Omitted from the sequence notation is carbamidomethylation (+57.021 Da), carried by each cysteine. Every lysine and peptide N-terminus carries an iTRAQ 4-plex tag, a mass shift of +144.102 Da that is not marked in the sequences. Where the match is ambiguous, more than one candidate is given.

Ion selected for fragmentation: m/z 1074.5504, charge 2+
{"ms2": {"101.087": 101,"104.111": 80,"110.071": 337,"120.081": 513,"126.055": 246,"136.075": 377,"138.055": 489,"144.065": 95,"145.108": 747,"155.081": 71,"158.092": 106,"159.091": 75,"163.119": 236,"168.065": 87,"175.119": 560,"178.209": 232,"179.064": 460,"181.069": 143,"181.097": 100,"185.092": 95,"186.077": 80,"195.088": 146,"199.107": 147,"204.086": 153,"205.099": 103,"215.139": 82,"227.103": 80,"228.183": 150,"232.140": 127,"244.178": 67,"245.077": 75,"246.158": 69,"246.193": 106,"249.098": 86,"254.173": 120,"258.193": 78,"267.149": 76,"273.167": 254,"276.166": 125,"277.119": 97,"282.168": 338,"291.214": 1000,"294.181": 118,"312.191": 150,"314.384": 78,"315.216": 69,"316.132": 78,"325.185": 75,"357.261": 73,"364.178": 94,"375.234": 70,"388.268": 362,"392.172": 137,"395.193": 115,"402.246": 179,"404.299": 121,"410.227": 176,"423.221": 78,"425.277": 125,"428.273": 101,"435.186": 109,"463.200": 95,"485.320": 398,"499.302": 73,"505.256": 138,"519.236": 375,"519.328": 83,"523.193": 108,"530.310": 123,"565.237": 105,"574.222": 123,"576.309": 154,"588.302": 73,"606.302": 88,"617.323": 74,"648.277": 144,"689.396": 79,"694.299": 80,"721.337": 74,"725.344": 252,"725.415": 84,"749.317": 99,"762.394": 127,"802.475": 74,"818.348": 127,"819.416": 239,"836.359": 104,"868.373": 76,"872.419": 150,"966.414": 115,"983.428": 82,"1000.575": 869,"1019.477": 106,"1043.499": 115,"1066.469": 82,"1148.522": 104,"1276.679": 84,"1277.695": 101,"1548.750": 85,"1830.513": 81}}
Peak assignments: 175.119 is y1; 276.166 is y2; 375.234 is y3; 576.309 is y5; 689.396 is y6; 802.475 is y7; 1000.575 is y9; 1276.679 is y11; 282.168 is b1; 410.227 is b2; 725.344 is b6; 872.419 is b7; 1019.477 is b8; 1148.522 is b9; 158.092 is y1-NH3; 254.173 is a1; 294.181 is PTL-H2O internal; 312.191 is PTL internal; 425.277 is PTLL internal; 110.071 is Imm-H; 120.081 is Imm-F; 145.108 is intact tag
Suggested sequence: HQSGGNFFEPTLLSNVTR (confidence 0.99)
Molecular formula: C92[13C]3H146N27[15N]O29
Monoisotopic mass: 2147.0882 Da
Taxon: Mus musculus
Observed mass: 2147.086 Da
Order not shown by the fragments: S3-N6, P10-T11, S14-N15

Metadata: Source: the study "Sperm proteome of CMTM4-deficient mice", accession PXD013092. The specimen is from Mus musculus. Recorded for this sample: material: sperm; itraq mix: Cmtm4 knockout and wild type. For digestion, trypsin was used. The peptides were measured on Q Exactive.